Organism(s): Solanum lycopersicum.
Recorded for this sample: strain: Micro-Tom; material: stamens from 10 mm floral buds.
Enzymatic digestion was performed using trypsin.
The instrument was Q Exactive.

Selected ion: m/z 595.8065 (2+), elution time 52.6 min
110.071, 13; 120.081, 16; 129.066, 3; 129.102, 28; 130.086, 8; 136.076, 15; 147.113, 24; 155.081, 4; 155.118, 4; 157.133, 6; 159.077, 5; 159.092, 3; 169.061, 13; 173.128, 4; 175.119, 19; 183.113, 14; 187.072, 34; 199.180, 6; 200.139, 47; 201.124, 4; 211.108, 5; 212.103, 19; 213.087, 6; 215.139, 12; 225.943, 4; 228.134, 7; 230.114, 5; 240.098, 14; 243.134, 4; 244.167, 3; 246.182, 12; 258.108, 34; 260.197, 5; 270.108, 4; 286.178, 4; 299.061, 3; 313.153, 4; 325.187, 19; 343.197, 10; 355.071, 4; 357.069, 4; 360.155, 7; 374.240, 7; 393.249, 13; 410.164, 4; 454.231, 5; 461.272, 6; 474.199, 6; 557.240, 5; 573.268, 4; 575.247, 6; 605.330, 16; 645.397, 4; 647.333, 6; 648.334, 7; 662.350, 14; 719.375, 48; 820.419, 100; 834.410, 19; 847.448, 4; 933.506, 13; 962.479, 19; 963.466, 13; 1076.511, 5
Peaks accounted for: 147.11 [y1 +K]; 246.18 [y2 +V]; 393.25 [y3 +F]; 605.33 [y5 +PD]; 662.35 [y6 +G]; 719.38 [y7 +G]; 820.42 [y8 +T]; 933.51 [y9 +I]; 187.07 [b2 +EG]; 258.11 [b3 +A]; 129.10 [y1-H2O]; 130.09 [y1-NH3]; 169.06 [b2-H2O]; 240.10 [b3-H2O]; 454.23 [b5-H2O]; 159.08 [a2]; 230.11 [a3]; 129.07 [int GA]; 155.08 [int GP]; 212.10 [int GGP]; 213.09 [int PD]; 215.14 [int IT]; 270.11 [int GPD]; 286.18 [int AIT]; 313.15 [int TGGP]; 343.20 [int GAIT]; 360.16 [int PDF]; 120.08 [immonium F]
Best candidate: EGAITGGPDFVK
Confidence: 0.99
Mods: none | Formula: C53H83N13O18 | Mass error: +0.5 ppm | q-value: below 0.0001 | Source protein: TPM domain-containing protein (LOC101258104, A0A3Q7EN13) | Neutral mass: 1189.598 Da